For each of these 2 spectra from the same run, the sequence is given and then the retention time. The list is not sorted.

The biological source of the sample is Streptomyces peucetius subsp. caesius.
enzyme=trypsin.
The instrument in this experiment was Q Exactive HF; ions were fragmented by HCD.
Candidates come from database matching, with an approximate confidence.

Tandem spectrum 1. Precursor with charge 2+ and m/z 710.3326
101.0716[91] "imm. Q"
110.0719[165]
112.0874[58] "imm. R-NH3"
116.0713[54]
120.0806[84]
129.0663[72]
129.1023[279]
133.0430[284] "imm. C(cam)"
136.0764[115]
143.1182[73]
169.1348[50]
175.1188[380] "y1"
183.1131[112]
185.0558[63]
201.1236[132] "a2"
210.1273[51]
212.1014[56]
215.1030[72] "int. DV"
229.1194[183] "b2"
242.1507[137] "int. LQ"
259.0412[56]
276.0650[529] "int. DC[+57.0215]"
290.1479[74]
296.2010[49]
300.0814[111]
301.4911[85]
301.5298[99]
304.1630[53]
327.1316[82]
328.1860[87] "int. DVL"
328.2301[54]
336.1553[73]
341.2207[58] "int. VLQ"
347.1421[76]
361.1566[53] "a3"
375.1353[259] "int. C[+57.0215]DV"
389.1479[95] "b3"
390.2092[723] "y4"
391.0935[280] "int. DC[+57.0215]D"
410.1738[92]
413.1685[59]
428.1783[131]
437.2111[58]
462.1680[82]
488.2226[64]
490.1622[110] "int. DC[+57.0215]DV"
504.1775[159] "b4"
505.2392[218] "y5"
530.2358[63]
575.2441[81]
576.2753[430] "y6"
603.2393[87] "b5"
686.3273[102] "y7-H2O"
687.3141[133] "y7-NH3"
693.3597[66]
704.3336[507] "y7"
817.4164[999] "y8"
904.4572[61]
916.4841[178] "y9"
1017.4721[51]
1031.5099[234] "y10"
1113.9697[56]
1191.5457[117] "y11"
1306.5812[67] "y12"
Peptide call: LDC[+57.0215]DVLQADGGTR (confidence 99%)
RT: 33.2 min

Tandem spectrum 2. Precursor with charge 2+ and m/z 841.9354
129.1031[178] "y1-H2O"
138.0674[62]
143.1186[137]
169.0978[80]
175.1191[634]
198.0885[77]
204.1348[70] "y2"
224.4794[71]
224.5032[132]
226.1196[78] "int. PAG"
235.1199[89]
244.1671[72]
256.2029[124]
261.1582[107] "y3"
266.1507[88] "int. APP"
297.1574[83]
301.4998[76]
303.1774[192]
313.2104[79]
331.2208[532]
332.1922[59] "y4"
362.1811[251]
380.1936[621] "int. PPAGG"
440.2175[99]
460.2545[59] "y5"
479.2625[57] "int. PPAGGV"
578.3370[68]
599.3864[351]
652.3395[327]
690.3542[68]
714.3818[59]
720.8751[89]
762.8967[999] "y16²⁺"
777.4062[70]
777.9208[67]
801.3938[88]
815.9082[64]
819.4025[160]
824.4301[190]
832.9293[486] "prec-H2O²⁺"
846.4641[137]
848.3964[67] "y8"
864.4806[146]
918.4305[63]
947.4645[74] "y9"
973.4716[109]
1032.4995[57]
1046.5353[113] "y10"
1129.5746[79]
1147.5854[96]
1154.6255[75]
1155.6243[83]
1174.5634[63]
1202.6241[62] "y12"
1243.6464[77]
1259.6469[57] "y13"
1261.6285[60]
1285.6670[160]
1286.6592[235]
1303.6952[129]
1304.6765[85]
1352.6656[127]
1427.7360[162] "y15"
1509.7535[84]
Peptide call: SAPPAGGVVVEC[+57.0215]VQAGGK (confidence 99%)
RT: 35.3 min